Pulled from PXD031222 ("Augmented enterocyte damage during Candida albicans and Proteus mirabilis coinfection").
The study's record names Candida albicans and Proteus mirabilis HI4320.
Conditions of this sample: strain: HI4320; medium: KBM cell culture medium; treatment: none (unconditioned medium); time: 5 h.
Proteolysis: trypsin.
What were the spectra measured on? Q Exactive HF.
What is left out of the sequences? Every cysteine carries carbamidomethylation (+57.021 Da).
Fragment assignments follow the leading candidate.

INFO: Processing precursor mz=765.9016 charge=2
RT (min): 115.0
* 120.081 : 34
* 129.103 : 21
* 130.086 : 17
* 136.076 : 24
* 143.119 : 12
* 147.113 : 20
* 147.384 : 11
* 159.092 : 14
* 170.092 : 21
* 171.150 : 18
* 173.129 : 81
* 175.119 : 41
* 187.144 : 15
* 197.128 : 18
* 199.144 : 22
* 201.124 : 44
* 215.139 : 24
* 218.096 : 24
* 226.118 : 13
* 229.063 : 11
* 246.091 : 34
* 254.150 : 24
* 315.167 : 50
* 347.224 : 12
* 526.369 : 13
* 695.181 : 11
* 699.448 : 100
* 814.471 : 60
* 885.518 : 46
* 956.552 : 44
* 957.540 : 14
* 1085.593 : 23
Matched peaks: y1+ +R (175.119), y7+ (699.448), y8+ +N[+0.9840] (814.471), y9+ +A (885.518), y10+ +A (956.552), y11+ +E (1085.593), b2+ +TV (201.124), b3+ +N (315.167), a2+ (173.129), internal-NM-CO (218.096), internal-NM (246.091)
Ranking:
1) TVNMEAAN[+0.9840]GLAAVLR (prob. 0.99)
Molecular formula: C64H111N19O22S
Calculated monoisotopic mass: 1529.7872 Da
Backbone bonds with an ion: 8 of 14
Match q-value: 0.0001
Order not fixed by the main ion series: T1-V2, G9-L14